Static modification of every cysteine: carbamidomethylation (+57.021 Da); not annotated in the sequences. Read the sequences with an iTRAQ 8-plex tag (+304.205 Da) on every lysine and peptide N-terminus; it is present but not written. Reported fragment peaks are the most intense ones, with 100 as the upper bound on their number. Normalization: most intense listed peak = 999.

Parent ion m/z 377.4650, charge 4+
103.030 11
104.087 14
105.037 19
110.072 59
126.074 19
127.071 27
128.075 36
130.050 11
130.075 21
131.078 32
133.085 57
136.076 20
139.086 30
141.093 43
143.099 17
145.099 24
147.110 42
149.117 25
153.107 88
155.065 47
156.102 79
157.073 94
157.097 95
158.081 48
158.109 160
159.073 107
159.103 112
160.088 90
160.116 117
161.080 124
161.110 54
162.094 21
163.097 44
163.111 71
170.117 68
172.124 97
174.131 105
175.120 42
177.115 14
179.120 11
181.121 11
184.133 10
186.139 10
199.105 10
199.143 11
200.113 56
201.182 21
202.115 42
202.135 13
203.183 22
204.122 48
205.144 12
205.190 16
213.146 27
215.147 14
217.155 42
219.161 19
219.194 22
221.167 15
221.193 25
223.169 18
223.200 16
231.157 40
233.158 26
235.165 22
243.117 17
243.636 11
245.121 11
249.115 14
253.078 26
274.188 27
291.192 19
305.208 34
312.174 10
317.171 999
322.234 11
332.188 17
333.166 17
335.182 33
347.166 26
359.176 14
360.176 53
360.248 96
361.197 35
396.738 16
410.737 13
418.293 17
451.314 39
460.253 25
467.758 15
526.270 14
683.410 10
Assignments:
175.120	y1 +R
347.166	y3 +GD
460.253	y4 +L
418.293	b1 +L
683.410	b3 +HQ
410.737	b4(2+) +H
467.758	b5(2+) +N
312.174	b5(3+)
335.182	y6-18(2+)
110.072	imm. H
Proposed peptide: LHQHNILGDR, probability 65%
Observed mass: 1505.831 Da

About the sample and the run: Organism of origin: Penaeus vannamei. Experimental condition: material: hepatopancreas; treatment: white spot syndrome virus infection; time: 12 h post infection. Peptides were generated by digestion with trypsin. The mass spectrometer used for acquisition was Q Exactive HF.